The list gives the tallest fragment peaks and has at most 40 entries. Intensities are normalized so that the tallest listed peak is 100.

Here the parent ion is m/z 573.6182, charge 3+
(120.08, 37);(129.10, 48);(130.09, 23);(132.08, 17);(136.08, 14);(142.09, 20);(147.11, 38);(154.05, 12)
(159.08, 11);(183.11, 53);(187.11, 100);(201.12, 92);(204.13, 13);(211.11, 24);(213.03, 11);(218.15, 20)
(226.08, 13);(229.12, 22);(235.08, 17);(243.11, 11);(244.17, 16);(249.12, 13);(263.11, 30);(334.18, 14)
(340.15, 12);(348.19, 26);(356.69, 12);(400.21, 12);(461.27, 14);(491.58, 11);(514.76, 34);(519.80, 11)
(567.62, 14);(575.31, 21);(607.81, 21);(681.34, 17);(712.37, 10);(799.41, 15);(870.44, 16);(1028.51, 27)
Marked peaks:
- 120.08: imm F
- 129.10: y1-H2O
- 130.09: y1-NH3
- 147.11: y1
- 159.08: SA internal
- 187.11: y2-NH3
- 201.12: a2
- 204.13: y2
- 211.11: b2-H2O
- 229.12: b2
- 334.18: FK[+58.0055] internal
- 340.15: b3-H2O
- 348.19: y4
- 356.69: y7++
- 400.21: y8++
- 461.27: y5
- 514.76: y11++
- 567.62: p-H2O+++
- 575.31: y6
- 607.81: y12++
- 681.34: y13++
- 712.37: y7
- 799.41: y8
- 870.44: y9
- 1028.51: y11
Top hit: EVEFK[+58.0055]SAASHNIGSGK
Confidence in the match: likely, 75%

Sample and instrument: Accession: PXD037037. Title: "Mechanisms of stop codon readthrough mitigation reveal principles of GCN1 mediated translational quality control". Organisms in this study: Caenorhabditis elegans and Homo sapiens. Digestion protease: trypsin. Fragment spectra were generated by HCD and measured on Q Exactive HF.